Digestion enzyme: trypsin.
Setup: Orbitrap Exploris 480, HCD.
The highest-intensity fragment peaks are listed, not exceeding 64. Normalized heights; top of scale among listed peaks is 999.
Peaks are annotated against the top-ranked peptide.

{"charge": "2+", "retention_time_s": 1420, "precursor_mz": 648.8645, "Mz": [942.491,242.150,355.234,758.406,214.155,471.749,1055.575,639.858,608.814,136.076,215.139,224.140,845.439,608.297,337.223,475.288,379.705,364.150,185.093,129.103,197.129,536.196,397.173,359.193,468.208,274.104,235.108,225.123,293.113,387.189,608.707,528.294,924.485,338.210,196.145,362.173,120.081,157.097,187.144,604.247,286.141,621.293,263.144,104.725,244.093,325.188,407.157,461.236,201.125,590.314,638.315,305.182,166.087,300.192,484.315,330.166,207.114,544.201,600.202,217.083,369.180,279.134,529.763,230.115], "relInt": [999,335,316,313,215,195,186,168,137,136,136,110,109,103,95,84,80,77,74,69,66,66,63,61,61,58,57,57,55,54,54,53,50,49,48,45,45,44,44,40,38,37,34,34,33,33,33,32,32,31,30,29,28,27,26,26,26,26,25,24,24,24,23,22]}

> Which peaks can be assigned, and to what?
129.103 = y1-H2O, 157.097 = int(PS-CO), 185.093 = int(PS), 187.144 = int(LT-CO), 197.129 = int(LT-H2O), 214.155 = a2, 215.139 = int(LT), 224.140 = b2-H2O, 225.123 = b2-NH3, 242.150 = b2, 244.093 = int(ADG), 286.141 = int(DGL), 305.182 = y3, 337.223 = b3-H2O, 338.210 = b3-NH3, 355.234 = b3, 379.705 = y8 2+, 387.189 = int(DGLT), 468.208 = int(PSPAD), 471.749 = y10 2+, 475.288 = y5, 528.294 = y11 2+, 590.314 = y6, 639.858 = precursor-H2O 2+, 758.406 = y8, 845.439 = y9, 924.485 = y10-H2O, 942.491 = y10, 1055.575 = y11

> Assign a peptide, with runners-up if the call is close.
{"QLLPSPADGLTGK": "99%"}

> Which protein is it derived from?
Uncharacterized conserved protein, DUF39 family (SAMN02745218_02224, A0A1M5BJZ7, Desulfofundulus australicus), residues 382 to 394 (other genes whose proteins hold it: 1).

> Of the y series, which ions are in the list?
y3, y5, y6, y8, y9, y10 and y11.

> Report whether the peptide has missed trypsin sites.
No missed sites.

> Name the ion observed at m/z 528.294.
The signal at m/z 528.294 corresponds to y11 2+, namely the last 11 residues (LPSPADGLTGK), charge 2+.